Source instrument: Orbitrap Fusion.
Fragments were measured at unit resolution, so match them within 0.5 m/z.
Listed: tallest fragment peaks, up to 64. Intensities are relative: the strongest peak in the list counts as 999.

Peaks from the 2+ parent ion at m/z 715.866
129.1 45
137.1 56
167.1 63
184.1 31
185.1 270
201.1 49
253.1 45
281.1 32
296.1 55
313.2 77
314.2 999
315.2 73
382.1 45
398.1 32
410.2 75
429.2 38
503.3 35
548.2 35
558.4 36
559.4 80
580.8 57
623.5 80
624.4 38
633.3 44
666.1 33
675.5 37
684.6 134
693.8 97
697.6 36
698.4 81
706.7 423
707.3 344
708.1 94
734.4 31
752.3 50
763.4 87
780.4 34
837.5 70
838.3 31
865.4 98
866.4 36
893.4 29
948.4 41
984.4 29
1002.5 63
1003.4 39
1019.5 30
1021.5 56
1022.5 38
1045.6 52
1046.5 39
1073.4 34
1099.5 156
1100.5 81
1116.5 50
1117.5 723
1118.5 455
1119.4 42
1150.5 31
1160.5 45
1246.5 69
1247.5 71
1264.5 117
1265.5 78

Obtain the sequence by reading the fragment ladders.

Since the precursor at m/z 715.866 has charge 2+, its neutral mass is 1429.717 Da.

For the y series, read from the C-terminus and start from water plus a proton (19.018):
y ion 185.1: +166.1 = a stretch that the mass alone does not identify
y ion 314.2: +129.1 = E
y ion 429.2: +115.0 = D
y ion 780.4: +351.2 = a stretch that the mass alone does not identify
y ion 893.4: +113.0 = L/I
y ion 1021.5: +128.1 = K/Q
y ion 1150.5: +129.0 = E
y ion 1264.5: +114.0 = N
How far from the last y ion to MH+? 166.2 = a stretch that the mass alone does not identify

The b ions, taken from the N-terminus, build up from a proton (1.007):
b ion 281.1: +280.1 = a stretch that the mass alone does not identify
b ion 410.2: +129.1 = E
b ion 752.3: +342.1 = perhaps R + W (order unknown)
b ion 865.4: +113.1 = L/I
b ion 1002.5: +137.1 = H
b ion 1117.5: +115.0 = D
From the last b ion to the whole peptide (MH+ - H2O): 295.2 = a stretch that the mass alone does not identify

b 752.3 plus y 780.4 differs from the neutral mass plus two protons by 101.0 = T

These steps get as far as {166.2}NE(K/Q)LTLHDE{166.1}, leaving the gaps open. Each L may be isoleucine.

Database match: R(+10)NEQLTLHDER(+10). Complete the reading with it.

The gap of 166.2 is R(+10), calculated 166.109.
The gap of 166.1 is R(+10), calculated 166.109.
Whole peptide: calculated 1429.718 Da, measured 1429.717.

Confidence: very strong
Explained peaks: 167.1 (y1-H2O+); 185.1 (y1+); 253.1 (a2+); 281.1 (b2+); 296.1 (y2-H2O+); 314.2 (y2+); 382.1 (a3+); 410.2 (b3+); 429.2 (y3+); 548.2 (y4-H2O+); 559.4 (b9++); 633.3 (b5-H2O+); 706.7 (prec-H2O++); 734.4 (b6-H2O+); 752.3 (b6+); 763.4 (y6-NH3+); 780.4 (y6+); 837.5 (a7+); 865.4 (b7+); 866.4 (b7+ 13C); 893.4 (y7+); 984.4 (b8-H2O+); 1002.5 (b8+); 1021.5 (y8+); 1022.5 (y8+ 13C); 1099.5 (b9-H2O+); 1117.5 (b9+); 1118.5 (b9+ 13C); 1150.5 (y9+); 1247.5 (y10-NH3+); 1264.5 (y10+); 1265.5 (y10+ 13C)